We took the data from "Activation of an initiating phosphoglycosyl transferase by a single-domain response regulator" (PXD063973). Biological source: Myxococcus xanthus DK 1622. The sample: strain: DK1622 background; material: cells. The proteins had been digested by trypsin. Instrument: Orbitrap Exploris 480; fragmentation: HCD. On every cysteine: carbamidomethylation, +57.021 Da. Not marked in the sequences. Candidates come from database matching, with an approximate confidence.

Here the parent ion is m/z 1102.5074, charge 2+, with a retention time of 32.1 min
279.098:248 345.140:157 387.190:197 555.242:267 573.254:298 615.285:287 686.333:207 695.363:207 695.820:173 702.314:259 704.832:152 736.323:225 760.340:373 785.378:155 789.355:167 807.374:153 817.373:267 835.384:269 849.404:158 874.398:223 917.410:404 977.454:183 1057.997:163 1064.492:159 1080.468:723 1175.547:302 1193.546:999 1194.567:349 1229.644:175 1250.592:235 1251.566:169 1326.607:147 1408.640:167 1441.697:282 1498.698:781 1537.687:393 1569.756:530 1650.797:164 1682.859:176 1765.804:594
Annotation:
int DY 279.098
int GGTE 345.140
b4 387.190
b6 615.285
b7 702.314
b8 789.355
b9 917.410
b10 1080.468
b11-H2O 1175.547
b11 1193.546
b12 1250.592
b14 1408.640
b15 1537.687
b16 1650.797
b17 1765.804
Proposed peptides:
1. IASDPMSSQYLGGTEIDYVSA, probability 99%
Formula: C95H146N22O36S
Calculated monoisotopic mass: 2202.9991 Da
Cleavages seen: 12 of 20
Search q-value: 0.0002
Protein: HesB/YadR/YfhF family protein (MXAN_2589, Q1D965)
Organism: Myxococcus xanthus
Observed mass: 2203.000 Da
Peptide ends: one end was not made by the enzyme
Residues the ladder does not order: I1-D4, P5-M6, G13-T14, Y18-A21